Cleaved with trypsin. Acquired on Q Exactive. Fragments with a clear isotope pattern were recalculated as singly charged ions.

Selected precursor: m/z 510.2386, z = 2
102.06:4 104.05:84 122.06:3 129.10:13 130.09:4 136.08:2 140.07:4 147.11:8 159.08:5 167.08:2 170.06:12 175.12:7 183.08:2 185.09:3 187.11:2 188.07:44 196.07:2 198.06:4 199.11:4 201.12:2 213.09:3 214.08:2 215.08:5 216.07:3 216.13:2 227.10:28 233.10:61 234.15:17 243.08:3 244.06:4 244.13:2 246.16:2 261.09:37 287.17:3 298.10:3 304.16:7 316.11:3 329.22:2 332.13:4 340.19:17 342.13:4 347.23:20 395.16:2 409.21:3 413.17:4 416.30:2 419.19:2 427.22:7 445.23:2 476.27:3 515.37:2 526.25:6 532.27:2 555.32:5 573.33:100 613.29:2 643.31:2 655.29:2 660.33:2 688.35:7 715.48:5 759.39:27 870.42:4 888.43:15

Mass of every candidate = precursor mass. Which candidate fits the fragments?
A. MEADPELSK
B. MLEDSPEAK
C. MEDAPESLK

The answer is A. Number of matched b and y ions: 11 for A, 2 for B and 8 for C.

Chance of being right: 99%
Fragment annotation: y(1) = 147.11, y(2) = 234.15, y(3) = 347.23, y(4) = 476.27, y(5) = 573.33, y(5)++ = 287.17, y(6) = 688.35, y(7) = 759.39, y(8) = 888.43, b(2) = 261.09, b(3) = 332.13, y(1)-H2O = 129.10, y(1)-NH3 = 130.09, y(2)-H2O = 216.13, y(3)-H2O = 329.22, y(5)-H2O = 555.32, y(8)-H2O = 870.42, b(2)-H2O = 243.08, a(2) = 233.10, DP-CO internal = 185.09, PE-CO internal = 199.11, LS internal = 201.12, DP internal = 213.09, PE internal = 227.10, EAD-H2O internal = 298.10, EAD internal = 316.11, PEL internal = 340.19, DPE internal = 342.13, EADP internal = 413.17, PELS internal = 427.22, immonium E = 102.06, immonium M = 104.05